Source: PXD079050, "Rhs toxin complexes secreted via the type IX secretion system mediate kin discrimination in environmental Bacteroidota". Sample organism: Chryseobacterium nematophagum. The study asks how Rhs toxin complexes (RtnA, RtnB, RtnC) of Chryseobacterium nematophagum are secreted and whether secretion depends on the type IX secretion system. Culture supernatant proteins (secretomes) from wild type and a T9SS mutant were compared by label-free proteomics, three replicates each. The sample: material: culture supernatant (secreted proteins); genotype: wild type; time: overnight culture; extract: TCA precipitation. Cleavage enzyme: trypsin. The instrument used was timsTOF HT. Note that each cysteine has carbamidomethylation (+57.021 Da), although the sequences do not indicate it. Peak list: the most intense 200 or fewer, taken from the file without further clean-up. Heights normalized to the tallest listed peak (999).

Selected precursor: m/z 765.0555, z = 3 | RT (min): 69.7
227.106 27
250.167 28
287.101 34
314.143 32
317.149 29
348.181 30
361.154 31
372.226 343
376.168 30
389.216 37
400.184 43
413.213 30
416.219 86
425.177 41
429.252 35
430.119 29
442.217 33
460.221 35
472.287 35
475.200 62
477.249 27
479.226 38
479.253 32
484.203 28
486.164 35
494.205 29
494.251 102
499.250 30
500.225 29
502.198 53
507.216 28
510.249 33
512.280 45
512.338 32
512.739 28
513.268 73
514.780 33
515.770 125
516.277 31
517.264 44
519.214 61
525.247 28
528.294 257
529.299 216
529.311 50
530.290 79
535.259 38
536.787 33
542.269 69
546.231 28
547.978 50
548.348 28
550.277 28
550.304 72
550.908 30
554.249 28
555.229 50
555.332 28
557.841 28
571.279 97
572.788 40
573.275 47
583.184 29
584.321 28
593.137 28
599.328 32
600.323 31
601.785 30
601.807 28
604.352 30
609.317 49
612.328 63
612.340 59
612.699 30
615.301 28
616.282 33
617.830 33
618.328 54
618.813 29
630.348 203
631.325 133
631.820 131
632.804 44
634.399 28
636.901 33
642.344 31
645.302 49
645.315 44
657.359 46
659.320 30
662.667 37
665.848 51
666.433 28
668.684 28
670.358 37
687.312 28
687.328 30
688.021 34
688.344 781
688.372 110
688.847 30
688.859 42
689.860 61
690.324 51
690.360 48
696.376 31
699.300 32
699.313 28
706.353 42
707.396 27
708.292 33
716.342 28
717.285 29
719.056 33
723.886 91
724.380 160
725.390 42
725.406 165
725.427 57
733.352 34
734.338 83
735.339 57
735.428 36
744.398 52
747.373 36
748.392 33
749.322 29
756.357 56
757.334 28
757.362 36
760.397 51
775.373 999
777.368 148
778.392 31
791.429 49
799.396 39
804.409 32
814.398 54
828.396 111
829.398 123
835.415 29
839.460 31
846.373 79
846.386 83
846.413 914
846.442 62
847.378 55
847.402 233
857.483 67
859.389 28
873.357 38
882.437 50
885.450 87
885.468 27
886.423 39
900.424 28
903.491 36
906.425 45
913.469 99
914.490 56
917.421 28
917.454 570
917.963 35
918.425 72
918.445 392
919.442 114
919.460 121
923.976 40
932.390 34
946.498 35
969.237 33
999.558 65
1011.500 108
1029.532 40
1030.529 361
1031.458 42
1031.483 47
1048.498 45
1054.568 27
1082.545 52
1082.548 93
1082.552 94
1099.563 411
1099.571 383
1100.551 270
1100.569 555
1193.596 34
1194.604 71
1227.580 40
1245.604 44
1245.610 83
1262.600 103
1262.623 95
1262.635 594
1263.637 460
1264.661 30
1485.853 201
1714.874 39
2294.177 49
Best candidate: ITSQVTLNGNAYIAASGCVPQK isolated at M+1
Chance of being right: 0.70
Runners-up: ITSQVTLNGN(+0.98)AYIAASGCVPQK (prob. 0.20)
Assignments under the best match:
372.23	y3
512.28	b5-NH3
515.77	y10++
612.34	b6-H2O
630.35	b6
631.33	y5
688.34	y6
725.43	b7-H2O
775.37	y7
828.40	y8-H2O
829.40	y8-NH3
839.46	b8-H2O
846.41	y8
857.48	b8
882.44	y17++
900.42	y9-NH3
914.49	b9
917.45	y9
1011.50	b10-NH3
1030.53	y10
1082.55	b11-NH3
1099.57	b11
1100.57	b11 M+1
1193.60	y11
1194.60	y11 M+1
1245.61	b12-NH3
1262.64	b12
1263.64	b12 M+1